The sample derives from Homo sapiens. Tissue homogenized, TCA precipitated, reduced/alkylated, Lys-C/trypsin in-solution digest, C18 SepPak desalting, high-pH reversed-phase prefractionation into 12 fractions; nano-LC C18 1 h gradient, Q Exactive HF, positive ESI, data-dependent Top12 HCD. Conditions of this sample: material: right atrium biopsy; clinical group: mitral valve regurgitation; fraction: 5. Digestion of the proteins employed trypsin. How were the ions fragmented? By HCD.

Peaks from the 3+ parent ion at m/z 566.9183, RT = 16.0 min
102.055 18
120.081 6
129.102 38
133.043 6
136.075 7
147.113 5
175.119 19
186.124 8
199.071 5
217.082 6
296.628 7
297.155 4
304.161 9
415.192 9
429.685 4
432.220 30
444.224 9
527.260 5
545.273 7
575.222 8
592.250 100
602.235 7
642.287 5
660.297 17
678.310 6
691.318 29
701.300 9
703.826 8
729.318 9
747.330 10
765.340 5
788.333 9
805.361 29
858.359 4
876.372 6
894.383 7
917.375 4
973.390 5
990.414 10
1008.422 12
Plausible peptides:
1. EGKFTDSENVC(+57.02)QER (confidence 0.99)
PTMs: carbamidomethylation on C11; Chemical formula: C68H107N21O28S; Theoretical neutral mass: 1697.7315 Da; Share of listed intensity explained: 79%; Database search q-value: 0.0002; From protein: Afamin (AFM, P43652); Protein positions: 330-343; Protein's organism: Homo sapiens; Neutral mass: 1697.733 Da; Residues whose order the peaks leave open: E1-D6
Peak assignments: y4 = 592.250 | y3 = 432.220 | y5 = 691.318 | y6 = 805.361 | y1 = 175.119 | a1 = 102.055 | b6-18 = 660.297 | b9 = 1008.422 | b7-18 = 747.330 | b9-18 = 990.414 | y2 = 304.161 | y3-17 = 415.192 | b4-18 = 444.224 | y6-17 = 788.333 | int. GK = 186.124 | y4-17 = 575.222 | y4^2 = 296.628 | b5-18 = 545.273 | b8 = 894.383 | b8-18 = 876.372 | imm F = 120.081 | int. TD = 217.082 | b6 = 678.310 | imm C(cam) = 133.043 | b7 = 765.340 | int. TD-18 = 199.071 | b3-18 = 297.155 | y7-17 = 917.375